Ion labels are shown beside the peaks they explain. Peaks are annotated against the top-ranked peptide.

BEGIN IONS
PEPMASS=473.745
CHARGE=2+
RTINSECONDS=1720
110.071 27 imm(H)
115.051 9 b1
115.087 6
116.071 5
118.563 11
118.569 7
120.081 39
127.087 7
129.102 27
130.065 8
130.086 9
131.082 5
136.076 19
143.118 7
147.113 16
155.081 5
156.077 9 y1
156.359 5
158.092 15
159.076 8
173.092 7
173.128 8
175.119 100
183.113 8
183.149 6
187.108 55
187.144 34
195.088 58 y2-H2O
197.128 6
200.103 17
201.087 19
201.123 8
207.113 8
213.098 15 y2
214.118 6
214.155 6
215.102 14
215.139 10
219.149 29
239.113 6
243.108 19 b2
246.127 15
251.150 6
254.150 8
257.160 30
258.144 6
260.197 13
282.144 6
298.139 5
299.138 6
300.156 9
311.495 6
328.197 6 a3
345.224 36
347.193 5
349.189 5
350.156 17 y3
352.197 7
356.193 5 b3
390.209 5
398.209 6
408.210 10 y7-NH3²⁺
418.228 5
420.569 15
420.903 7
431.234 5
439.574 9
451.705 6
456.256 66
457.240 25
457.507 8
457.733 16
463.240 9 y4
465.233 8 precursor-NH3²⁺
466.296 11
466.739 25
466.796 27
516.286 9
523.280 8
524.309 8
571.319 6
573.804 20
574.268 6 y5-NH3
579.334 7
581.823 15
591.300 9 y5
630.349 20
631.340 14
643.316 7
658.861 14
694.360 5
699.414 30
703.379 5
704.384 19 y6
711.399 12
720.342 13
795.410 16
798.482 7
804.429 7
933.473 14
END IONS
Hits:
#1 (carb)-AQIQIHGH, probability 40%
Precursor neutral mass: 945.475 Da

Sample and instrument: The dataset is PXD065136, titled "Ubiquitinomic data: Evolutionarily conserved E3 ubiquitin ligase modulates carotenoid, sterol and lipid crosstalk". Species sampled: Phaffia rhodozyma. The sample: strain: CBS 6938; material: cells; time: 12 h culture; extract: K-ε-GG ubiquitin remnant peptide enrichment. The proteins underwent trypsin digestion. Fragmentation: HCD; instrument: Q Exactive HF-X.